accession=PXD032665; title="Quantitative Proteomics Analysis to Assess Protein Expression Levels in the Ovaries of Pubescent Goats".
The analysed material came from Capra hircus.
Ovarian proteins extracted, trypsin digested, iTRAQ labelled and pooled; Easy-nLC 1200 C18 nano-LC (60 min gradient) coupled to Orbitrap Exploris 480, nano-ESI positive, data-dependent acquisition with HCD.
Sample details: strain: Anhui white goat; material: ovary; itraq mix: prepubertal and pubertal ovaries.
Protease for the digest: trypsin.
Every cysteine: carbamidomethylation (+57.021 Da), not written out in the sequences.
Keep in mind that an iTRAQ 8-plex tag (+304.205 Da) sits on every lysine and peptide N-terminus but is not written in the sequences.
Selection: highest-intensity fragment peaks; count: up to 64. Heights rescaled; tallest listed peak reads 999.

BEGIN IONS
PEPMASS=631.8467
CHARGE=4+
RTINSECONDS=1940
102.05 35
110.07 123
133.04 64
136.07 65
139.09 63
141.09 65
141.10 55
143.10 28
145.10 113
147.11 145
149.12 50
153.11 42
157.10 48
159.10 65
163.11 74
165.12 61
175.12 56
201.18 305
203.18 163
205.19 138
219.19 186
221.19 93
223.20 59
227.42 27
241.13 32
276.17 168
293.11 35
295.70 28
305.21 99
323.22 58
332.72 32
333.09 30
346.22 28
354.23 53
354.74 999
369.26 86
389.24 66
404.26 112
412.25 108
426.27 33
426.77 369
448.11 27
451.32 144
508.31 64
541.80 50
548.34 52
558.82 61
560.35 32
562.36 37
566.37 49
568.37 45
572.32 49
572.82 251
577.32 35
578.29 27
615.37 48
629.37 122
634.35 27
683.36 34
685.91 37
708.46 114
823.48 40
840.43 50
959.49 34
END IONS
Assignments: 354.74: y3++ | 426.77: b2++ | 572.82: b4++ | 451.32: y1 | 629.37: b5++ | 708.46: y3 | 305.21: tag ion | 369.26: b1++ | 136.07: imm(Y) | 133.04: imm(C(cam)) | 508.31: b3++ | 685.91: b6++ | 293.11: int YE | 102.05: imm(E) | 959.49: b11++ | 333.09: int CGD | 346.22: y3-NH3++ | 295.70: y2-NH3++
Putative peptide: KDYELLCGDNTRK, probability 65%; KDYELLCGNDTRK, probability 25%